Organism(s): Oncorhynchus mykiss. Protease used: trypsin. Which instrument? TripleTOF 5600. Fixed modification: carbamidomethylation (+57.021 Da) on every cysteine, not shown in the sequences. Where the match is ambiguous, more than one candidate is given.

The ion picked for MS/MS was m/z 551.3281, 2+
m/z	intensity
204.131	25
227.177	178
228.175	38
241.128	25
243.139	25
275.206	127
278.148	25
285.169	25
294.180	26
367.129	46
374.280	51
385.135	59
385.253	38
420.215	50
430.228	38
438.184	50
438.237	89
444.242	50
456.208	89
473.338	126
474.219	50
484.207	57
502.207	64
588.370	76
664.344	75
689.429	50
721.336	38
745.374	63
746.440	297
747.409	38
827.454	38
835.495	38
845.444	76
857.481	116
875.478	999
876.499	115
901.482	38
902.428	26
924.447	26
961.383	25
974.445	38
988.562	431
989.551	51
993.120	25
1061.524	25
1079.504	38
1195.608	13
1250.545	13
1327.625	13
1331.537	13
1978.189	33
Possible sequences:
1. ILEGTDVVKK (prob. 0.99)
Modifications: none; Theoretical neutral mass: 1100.6441 Da; Precursor mass error: -2.2 ppm; Bonds covered: 8 of 9; Taxon: Oncorhynchus mykiss
Assigned peaks:
204.131	25	none
227.177	178	b2
228.175	38	none
241.128	25	none
243.139	25	none
275.206	127	y2
278.148	25	none
285.169	25	none
294.180	26	none
367.129	46	none
374.280	51	y3
385.135	59	none
385.253	38	none
420.215	50	none
430.228	38	none
438.184	50	none
438.237	89	y8^2
444.242	50	none
456.208	89	none
473.338	126	y4
474.219	50	none
484.207	57	none
502.207	64	none
588.370	76	y5
664.344	75	none
689.429	50	y6
721.336	38	none
745.374	63	none
746.440	297	y7
747.409	38	none
827.454	38	b8
835.495	38	none
845.444	76	none
857.481	116	y8-H2O
875.478	999	y8
876.499	115	none
901.482	38	none
902.428	26	none
924.447	26	none
961.383	25	none
974.445	38	none
988.562	431	y9
989.551	51	none
993.120	25	none
1061.524	25	none
1079.504	38	none
1195.608	13	none
1250.545	13	none
1327.625	13	none
1331.537	13	none
1978.189	33	none